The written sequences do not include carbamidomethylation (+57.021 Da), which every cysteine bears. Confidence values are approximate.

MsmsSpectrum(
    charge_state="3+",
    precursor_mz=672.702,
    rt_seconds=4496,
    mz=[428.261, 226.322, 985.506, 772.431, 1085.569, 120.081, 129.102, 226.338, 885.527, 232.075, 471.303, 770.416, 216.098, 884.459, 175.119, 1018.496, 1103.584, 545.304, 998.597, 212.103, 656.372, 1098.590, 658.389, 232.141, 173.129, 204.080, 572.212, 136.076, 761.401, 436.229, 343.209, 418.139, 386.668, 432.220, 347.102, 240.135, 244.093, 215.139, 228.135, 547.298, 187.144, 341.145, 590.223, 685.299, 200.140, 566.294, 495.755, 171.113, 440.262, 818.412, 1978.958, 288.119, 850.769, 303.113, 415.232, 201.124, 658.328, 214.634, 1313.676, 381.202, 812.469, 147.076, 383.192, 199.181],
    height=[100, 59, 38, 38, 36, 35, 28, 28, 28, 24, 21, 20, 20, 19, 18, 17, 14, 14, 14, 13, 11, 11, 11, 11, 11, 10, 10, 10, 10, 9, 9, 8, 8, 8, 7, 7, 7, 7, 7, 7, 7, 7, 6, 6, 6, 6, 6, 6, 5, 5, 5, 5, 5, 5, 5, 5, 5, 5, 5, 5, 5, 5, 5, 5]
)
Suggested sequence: RDFKVDQEIINIIQER
Chance of being right: 99%
Modified residues: none | Calculated mass: 2015.0800 Da | Matched intensity: 21% | Cleavages seen: 9 of 15 | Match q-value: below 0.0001 | Source protein: NADH dehydrogenase [ubiquinone] 1 beta subcomplex subunit 10 (Ndufb10, A6HCX0) | Residues: 94-109 | Observed mass: 2015.084 Da | Order not fixed by the main ion series: R1-K4, V5-D6, Q7-E8, Q14-E15
Assigned peaks: 120.08 [imm(F)] | 175.12 [y1] | 381.20 [b6++] | 432.22 [y3] | 436.23 [b7-H2O++] | 545.30 [y4] | 547.30 [b4] | 566.29 [b9++] | 658.39 [y5] | 761.40 [b6] | 772.43 [y6] | 998.60 [y8] | 1018.50 [b8]
Further peaks fit a co-eluting peptide: ACADATLSQITNNIDPVGR (3+, m/z 672.67): 232.08 [b2] | 232.14 [y2] | 303.11 [b3] | 418.14 [b4] | 428.26 [y4] | 590.22 [b6] | 656.37 [y6] | 770.42 [y7] | 884.46 [y8] | 985.51 [y9] | 1098.59 [y10] | 1313.68 [y12]

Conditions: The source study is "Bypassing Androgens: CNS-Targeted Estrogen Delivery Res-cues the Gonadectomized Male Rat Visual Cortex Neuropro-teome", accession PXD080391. Sample: Rattus norvegicus. Sample conditions: strain: Brown Norway; material: visual cortex. Digestion protease: trypsin. Data were collected on Orbitrap Exploris 480.